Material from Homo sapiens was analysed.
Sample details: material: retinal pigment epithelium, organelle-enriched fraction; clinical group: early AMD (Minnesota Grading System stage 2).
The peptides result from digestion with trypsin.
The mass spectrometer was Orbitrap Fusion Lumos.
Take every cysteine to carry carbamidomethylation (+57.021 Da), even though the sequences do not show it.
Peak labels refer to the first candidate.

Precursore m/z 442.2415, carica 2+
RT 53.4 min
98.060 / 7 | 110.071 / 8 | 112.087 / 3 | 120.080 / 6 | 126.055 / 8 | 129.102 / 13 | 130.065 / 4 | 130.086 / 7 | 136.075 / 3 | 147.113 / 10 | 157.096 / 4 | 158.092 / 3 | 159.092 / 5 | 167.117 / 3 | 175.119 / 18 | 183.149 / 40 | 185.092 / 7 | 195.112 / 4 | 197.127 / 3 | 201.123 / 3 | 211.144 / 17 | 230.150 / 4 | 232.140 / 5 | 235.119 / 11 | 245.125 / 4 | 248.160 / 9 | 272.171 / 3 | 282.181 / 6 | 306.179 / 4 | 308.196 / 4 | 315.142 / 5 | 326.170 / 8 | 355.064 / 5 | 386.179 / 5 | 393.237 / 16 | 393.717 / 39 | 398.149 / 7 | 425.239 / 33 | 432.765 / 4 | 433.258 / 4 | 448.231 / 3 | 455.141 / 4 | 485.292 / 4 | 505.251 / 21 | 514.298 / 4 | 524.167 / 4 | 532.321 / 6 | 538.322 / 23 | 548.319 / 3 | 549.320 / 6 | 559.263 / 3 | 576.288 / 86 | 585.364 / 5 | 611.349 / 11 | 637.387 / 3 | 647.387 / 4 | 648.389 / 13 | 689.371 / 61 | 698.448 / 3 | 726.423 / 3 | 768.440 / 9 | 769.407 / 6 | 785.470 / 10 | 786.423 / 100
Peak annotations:
175.119	y1
448.231	y3
505.251	y4
576.288	y5
689.371	y6
786.423	y7
393.717	y7^2
195.112	b2
308.196	b3
158.092	y1-17
245.125	y2-17
559.263	y5-17
167.117	a2
183.149	internal PL-28
211.144	internal PL
282.181	internal PLA
112.087	imm(R-17)
159.092	imm(W)
Rank 1: PPLAGWSR
Confidence: confident, 99%
PTMs: none | Chemical formula: C41H62N12O10 | Precursor mass error: -3.1 ppm | Share of listed intensity explained: 56% | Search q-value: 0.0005 | From protein: Rhodopsin (RHO, P08100) | Residues: 170-177